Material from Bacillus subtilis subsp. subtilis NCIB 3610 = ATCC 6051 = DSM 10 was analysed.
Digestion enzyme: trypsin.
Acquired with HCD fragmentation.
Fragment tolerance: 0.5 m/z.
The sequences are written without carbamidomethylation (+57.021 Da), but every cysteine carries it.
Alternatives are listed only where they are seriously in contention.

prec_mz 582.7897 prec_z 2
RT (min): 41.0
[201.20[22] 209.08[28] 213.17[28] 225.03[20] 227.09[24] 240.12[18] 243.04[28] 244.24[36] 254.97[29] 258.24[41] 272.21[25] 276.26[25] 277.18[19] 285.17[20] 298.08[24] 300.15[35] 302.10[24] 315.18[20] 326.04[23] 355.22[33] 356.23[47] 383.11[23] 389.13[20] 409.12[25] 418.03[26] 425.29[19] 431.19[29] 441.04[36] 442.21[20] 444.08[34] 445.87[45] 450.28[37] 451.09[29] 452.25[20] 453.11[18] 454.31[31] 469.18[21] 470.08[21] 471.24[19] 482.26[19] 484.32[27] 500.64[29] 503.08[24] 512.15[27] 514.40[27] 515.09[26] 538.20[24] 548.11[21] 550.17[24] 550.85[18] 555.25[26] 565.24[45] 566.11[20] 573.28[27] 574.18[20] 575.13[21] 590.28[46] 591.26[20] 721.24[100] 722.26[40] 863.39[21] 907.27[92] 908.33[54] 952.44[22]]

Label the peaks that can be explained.
276.26 y2 | 389.13 y3 | 503.08 y4 | 590.28 y5 | 721.24 y6 | 907.27 y7 | 454.31 y7++ | 258.24 b3 | 444.08 b4 | 575.13 b5 | 240.12 b3-H2O | 591.26 y5 iso1 | 722.26 y6 iso1 | 908.33 y7 iso1

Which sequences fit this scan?
SGLWMSNLEK (99%)

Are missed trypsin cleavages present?
Missed sites: 0.